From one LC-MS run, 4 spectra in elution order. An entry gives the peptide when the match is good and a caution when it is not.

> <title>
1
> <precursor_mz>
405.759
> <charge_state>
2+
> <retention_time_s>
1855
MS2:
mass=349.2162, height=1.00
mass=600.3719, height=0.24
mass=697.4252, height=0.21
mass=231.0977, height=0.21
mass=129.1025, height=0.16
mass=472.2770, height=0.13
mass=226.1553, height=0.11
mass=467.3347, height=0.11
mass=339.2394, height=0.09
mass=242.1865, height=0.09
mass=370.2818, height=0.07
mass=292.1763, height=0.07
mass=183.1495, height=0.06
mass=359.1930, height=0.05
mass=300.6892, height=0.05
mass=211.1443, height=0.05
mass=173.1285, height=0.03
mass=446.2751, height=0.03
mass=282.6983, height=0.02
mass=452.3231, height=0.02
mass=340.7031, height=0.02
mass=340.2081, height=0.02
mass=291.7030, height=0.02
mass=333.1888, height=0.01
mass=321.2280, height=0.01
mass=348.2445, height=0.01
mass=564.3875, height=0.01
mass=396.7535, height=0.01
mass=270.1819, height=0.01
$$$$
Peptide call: IPVTPVGK
How sure: doubtful
Peak annotations: y6 at 600.3719, y6(2+) at 300.6892, y7 at 697.4252, y7(2+) at 349.2162, b2 at 211.1443, y1-H2O at 129.1025, y6-NH3(2+) at 292.1763, y7-H2O(2+) at 340.2081, y7-NH3(2+) at 340.7031, a2 at 183.1495, precursor-H2O(2+) at 396.7535

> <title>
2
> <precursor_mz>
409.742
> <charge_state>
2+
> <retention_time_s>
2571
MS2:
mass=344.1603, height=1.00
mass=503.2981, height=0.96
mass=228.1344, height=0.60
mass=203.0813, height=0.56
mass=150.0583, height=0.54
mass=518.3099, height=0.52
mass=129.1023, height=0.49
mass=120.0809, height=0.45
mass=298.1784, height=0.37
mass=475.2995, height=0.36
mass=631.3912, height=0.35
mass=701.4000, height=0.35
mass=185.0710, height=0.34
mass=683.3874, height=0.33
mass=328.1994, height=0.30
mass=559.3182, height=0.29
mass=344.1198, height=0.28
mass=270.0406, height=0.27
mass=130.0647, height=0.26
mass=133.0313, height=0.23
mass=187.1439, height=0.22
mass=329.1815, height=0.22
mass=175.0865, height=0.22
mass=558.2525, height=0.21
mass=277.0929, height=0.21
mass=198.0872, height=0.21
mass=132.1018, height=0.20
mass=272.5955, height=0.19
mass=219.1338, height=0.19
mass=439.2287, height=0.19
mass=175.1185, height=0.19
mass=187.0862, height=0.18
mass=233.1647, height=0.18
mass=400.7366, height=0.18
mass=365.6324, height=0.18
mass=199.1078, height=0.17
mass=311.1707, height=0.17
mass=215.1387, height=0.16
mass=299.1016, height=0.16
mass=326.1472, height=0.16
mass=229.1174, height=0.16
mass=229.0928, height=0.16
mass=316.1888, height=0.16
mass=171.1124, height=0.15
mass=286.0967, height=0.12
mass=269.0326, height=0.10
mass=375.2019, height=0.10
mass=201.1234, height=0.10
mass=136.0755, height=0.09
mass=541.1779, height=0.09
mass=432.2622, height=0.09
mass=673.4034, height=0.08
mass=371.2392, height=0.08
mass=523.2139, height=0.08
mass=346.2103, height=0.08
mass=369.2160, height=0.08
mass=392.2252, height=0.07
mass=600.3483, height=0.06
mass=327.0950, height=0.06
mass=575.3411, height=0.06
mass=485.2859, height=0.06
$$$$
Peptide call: KVGFAPTV
How sure: leaning
Peak annotations: y2 at 219.1338, y3 at 316.1888, b4 at 432.2622, b5 at 503.2981, b6 at 600.3483, b7 at 701.4000, y2-H2O at 201.1234, y3-H2O at 298.1784, y4-H2O at 369.2160, b5-H2O at 485.2859, b7-H2O at 683.3874, a7 at 673.4034, precursor-H2O(2+) at 400.7366, int(VGFA) at 375.2019, Imm-F at 120.0809

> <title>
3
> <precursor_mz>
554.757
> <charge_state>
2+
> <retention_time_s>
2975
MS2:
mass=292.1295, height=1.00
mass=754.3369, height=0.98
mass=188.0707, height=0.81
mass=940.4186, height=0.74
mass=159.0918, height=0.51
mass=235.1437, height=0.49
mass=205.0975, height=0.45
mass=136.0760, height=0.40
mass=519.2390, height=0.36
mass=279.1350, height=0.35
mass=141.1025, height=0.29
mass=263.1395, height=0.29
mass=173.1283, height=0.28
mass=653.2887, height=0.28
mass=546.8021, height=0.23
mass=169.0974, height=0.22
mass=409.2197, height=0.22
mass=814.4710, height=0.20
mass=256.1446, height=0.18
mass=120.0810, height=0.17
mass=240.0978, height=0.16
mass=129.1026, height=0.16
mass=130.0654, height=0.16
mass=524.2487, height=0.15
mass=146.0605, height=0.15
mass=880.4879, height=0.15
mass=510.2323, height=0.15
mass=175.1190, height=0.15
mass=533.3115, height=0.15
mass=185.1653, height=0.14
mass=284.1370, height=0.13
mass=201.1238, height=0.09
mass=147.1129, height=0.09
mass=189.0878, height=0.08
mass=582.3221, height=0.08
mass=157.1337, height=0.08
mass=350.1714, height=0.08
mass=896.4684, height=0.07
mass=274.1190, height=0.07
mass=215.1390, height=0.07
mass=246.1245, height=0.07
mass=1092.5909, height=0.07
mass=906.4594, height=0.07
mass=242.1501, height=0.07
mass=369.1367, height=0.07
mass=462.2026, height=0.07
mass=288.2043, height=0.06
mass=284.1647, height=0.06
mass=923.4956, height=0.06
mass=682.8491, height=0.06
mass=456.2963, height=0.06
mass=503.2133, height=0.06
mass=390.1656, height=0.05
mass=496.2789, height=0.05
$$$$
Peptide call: APWTEDSFR
How sure: confident
Peak annotations: y1 at 175.1190, y3 at 409.2197, y4 at 524.2487, y5 at 653.2887, y6 at 754.3369, y7 at 940.4186, y8(2+) at 519.2390, b2 at 169.0974, y7-NH3(2+) at 462.2026, y8-H2O(2+) at 510.2323, a2 at 141.1025, Imm-F at 120.0810, Imm-W at 159.0918

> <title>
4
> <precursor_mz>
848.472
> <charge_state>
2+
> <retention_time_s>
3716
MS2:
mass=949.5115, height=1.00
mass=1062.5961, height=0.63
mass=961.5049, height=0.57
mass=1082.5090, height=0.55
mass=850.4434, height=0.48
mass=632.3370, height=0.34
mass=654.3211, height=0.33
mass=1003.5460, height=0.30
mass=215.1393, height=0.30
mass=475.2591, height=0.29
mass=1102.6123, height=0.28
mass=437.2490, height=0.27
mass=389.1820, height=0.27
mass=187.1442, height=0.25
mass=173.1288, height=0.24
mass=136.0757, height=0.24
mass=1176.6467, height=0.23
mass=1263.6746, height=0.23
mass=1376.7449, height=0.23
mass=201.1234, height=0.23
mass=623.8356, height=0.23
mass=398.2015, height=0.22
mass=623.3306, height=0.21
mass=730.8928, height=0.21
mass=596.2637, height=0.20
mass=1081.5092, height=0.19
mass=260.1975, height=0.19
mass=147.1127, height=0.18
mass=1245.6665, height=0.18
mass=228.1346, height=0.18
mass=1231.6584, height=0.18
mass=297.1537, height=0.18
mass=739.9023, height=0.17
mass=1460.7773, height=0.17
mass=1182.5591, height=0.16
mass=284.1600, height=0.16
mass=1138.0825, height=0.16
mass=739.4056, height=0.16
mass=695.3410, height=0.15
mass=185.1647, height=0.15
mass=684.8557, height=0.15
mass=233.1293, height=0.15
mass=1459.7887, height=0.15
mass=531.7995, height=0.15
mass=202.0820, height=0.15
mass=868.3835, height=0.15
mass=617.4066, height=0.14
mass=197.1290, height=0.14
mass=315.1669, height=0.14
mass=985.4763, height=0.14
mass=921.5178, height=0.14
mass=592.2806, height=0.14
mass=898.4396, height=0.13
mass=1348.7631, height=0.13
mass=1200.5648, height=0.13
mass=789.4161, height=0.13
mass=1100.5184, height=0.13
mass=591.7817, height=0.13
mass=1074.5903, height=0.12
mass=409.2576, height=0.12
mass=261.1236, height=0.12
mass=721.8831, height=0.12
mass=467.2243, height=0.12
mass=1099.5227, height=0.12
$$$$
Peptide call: GDRPVEPVVINSITIS
How sure: leaning
Peak annotations: b6 at 654.3211, b8 at 850.4434, b9 at 949.5115, b9(2+) at 475.2591, b10 at 1062.5961, b10(2+) at 531.7995, b11 at 1176.6467, b12 at 1263.6746, b12(2+) at 632.3370, b13 at 1376.7449, b14(2+) at 739.4056, y2-H2O at 201.1234, b12-H2O at 1245.6665, b12-H2O(2+) at 623.3306, b14-H2O at 1459.7887, b14-NH3 at 1460.7773, b14-NH3(2+) at 730.8928, a9 at 921.5178, a13 at 1348.7631, int(INS-H2O) at 297.1537, int(INS) at 315.1669, b12-H2O(2+) iso1 at 623.8356, b14(2+) iso1 at 739.9023

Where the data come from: The proteins underwent trypsin digestion. Instrument and fragmentation method: Q Exactive, HCD.